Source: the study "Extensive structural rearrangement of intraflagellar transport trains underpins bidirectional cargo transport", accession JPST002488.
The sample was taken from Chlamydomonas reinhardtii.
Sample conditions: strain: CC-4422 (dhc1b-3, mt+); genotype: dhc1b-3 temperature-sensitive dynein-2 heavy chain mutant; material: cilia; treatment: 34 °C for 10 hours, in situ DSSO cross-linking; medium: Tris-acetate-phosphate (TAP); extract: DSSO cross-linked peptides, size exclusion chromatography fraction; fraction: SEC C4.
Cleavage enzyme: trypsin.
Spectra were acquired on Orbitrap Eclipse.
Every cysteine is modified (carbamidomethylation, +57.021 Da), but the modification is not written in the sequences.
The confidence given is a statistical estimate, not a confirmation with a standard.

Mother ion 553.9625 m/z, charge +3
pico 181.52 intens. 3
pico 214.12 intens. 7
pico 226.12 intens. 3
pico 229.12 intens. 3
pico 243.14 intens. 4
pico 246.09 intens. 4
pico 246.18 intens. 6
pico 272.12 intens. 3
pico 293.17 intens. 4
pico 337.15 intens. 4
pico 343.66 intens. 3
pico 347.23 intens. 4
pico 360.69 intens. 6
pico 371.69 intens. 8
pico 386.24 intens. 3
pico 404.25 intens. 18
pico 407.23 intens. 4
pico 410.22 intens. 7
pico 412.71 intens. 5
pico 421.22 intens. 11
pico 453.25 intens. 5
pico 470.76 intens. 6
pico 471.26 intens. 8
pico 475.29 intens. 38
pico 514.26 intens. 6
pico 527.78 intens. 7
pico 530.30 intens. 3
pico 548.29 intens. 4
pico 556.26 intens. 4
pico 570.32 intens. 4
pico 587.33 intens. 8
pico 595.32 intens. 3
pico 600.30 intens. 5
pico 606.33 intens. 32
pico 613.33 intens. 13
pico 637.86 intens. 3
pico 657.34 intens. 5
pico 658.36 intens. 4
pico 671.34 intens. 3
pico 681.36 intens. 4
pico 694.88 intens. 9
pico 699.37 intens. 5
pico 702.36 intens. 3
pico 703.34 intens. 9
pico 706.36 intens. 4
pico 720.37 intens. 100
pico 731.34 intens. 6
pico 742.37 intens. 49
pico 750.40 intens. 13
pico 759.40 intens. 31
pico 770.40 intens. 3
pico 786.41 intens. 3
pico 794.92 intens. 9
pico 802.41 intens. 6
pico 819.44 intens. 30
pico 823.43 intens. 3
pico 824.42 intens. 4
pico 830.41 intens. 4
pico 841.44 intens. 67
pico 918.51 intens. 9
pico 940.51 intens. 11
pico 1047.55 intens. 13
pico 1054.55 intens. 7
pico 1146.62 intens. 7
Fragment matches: 246.18 [y2], 347.23 [y3], 404.25 [y4], 475.29 [y5], 606.33 [y6], 720.37 [y7], 360.69 [y7²⁺], 819.44 [y8], 410.22 [y8²⁺], 918.51 [y9], 1047.55 [y10], 1146.62 [y11], 637.86 [y12²⁺], 694.88 [y13²⁺], 759.40 [y14²⁺], 794.92 [y15²⁺], 272.12 [b3], 514.26 [b5], 613.33 [b6], 742.37 [b7], 371.69 [b7²⁺], 841.44 [b8], 421.22 [b8²⁺], 940.51 [b9], 470.76 [b9²⁺], 1054.55 [b10], 527.78 [b10²⁺], 386.24 [y4-H2O], 702.36 [y7-H2O], 703.34 [y7-NH3], 802.41 [y8-NH3], 750.40 [y14-H2O²⁺], 786.41 [y15-NH3²⁺], 595.32 [b6-H2O], 823.43 [b8-H2O], 824.42 [b8-NH3], 412.71 [b8-NH3²⁺], 548.29 [p-NH3³⁺], 214.12 [internal VN], 229.12 [internal VE], 243.14 [internal NK], 246.09 [internal NM], 471.26 [internal ENKV]
Possible peptides:
#1 AAENKVEVVNMAGTVK, probability 99%
Modifications: none | Elemental formula: C70H122N20O24S | Monoisotopic mass: 1658.8662 Da | Cleavages seen: 14 of 15